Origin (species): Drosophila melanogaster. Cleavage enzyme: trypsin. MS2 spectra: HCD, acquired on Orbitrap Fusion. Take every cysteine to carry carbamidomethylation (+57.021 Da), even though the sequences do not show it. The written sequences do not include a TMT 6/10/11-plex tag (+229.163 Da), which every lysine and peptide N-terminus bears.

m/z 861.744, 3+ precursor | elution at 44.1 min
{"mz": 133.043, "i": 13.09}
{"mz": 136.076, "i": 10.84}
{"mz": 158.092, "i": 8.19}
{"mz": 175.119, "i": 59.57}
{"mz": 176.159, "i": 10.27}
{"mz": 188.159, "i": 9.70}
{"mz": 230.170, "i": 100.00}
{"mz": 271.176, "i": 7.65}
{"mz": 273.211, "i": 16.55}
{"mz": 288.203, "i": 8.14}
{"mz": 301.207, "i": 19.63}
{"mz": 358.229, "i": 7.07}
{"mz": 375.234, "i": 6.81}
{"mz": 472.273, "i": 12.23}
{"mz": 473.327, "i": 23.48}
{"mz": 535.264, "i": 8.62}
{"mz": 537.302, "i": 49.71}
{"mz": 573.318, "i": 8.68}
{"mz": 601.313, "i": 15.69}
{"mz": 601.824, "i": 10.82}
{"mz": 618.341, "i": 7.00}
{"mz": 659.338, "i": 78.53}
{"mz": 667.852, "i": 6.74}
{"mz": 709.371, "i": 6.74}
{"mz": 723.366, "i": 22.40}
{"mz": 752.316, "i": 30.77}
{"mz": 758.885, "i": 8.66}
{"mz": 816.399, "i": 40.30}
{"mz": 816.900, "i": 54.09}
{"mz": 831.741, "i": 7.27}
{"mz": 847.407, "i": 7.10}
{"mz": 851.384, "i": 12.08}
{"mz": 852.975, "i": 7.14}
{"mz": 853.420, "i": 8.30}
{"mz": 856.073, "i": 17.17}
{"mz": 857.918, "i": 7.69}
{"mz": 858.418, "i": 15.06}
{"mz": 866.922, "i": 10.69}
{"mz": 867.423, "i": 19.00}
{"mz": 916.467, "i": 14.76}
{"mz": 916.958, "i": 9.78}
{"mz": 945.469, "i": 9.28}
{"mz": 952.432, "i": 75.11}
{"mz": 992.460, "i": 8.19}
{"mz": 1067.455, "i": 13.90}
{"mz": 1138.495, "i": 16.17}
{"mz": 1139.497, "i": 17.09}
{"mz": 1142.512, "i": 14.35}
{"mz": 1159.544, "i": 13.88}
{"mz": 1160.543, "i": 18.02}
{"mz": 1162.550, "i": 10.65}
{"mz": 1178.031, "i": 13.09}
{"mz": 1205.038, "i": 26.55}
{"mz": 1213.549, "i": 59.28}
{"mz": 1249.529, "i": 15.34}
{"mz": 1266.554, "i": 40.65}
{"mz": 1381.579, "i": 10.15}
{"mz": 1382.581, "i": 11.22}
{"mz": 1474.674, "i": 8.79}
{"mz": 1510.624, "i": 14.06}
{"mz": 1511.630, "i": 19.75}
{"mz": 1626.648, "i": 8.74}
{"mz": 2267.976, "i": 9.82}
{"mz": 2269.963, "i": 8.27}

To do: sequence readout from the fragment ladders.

Precursor at m/z 861.744 and 3+, hence neutral mass 2582.210 Da.

The y ions, taken from the C-terminus, build up from water plus a proton (19.018):
y1 175.119: +156.101 = R
y2 288.203: +113.084 = L/I
y3 375.234: +87.031 = S
y4 535.264: +160.030 = C(+57.02)
y6 752.316: +217.052 = a gap, perhaps C(+57.02) + G
y7 851.384: +99.068 = V
y8 952.432: +101.048 = T
y9 1067.455: +115.023 = D
y10 1138.495: +71.040 = A
y11 1266.554: +128.059 = Q
y12 1381.579: +115.025 = D
y13 1510.624: +129.045 = E
From the final y ion to the full peptide (MH+): 1072.59 = a gap of unknown composition

b ions, from the N-terminus, starting at a proton (1.007):
b1 301.207: +300.200 = A with the terminal +229.16
b2 358.229: +57.022 = G
b3 472.273: +114.044 = N
b4 601.313: +129.040 = E

Between the cleavages of b 601.313 and y 1510.624, by the precursor mass: 472.29 = a gap, perhaps D + K(+229.16)

So far the sequence reads AGNE[472.29 Da]EDQADTV[217.052 Da]CSLR, with masses in place of the unread parts. I and L are not distinguished.

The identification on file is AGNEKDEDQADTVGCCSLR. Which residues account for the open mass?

472.29 Da is K[+229.1629]D, whose residues add up to 472.285.
217.052 Da is GC[+57.0215], whose residues add up to 217.052.
The whole peptide comes to 2582.211 Da, against 2582.210 measured.

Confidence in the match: confident, 99%
Assignments: immonium C(cam) (133.04) | y1-NH3 (158.09) | y1 (175.12) | whole tag (230.17) | y2-NH3 (271.18) | a1 (273.21) | y2 (288.20) | b1 (301.21) | b2 (358.23) | y3 (375.23) | b3 (472.27) | y4 (535.26) | b6++ (537.30) | a4 (573.32) | b4 (601.31) | b7++ (601.82) | b8++ (659.34) | b9++ (723.37) | y6 (752.32) | b10++ (758.89) | b11++ (816.40) | b11++ M+1 (816.90) | y7 (851.38) | parent-NH3+++ (856.07) | b12-H2O++ (857.92) | b12-H2O++ M+1 (858.42) | b12++ (866.92) | b12++ M+1 (867.42) | y8 (952.43) | y9 (1067.46) | y10 (1138.50) | b17-H2O++ (1139.50) | y11-NH3 (1249.53) | y11 (1266.55) | y12 (1381.58) | y12 M+1 (1382.58) | y13 (1510.62) | y13 M+1 (1511.63)